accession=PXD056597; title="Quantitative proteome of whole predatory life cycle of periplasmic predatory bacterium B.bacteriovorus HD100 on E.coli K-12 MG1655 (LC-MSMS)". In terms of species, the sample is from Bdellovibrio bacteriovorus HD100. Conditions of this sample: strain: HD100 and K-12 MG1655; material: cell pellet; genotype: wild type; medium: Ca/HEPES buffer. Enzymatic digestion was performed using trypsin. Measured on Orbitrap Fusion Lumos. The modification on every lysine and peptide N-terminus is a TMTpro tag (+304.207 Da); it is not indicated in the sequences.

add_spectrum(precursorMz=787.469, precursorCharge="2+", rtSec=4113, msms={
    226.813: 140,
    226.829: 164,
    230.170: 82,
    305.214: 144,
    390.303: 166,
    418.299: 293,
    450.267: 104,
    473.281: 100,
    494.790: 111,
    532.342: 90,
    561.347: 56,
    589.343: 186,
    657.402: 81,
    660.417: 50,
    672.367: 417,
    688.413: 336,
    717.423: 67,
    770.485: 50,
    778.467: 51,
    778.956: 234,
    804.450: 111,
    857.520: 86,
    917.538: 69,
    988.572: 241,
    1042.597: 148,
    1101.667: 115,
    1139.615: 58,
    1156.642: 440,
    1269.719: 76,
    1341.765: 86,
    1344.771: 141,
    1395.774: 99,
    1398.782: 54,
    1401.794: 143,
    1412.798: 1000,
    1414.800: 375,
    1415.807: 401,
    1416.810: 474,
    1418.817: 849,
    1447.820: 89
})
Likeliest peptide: INGQSIAILQGR, probability 0.99
PTMs: only the fixed ones | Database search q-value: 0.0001 | Order taken from the database: G3-Q4, L9-R12
Annotated peaks:
| m/z | ion |
|---|---|
| 473.281 | y4 |
| 657.402 | y6 |
| 770.485 | y7 |
| 857.520 | y8 |
| 1042.597 | y10 |
| 1156.642 | y11 |
| 418.299 | b1 |
| 532.342 | b2 |
| 717.423 | b4 |
| 804.450 | b5 |
| 917.538 | b6 |
| 988.572 | b7 |
| 1101.667 | b8 |
| 1139.615 | y11-NH3 |
| 390.303 | a1 |
| 778.467 | precursor-H2O^2+ |
| 778.956 | precursor-NH3^2+ |
| 305.214 | cleaved tag |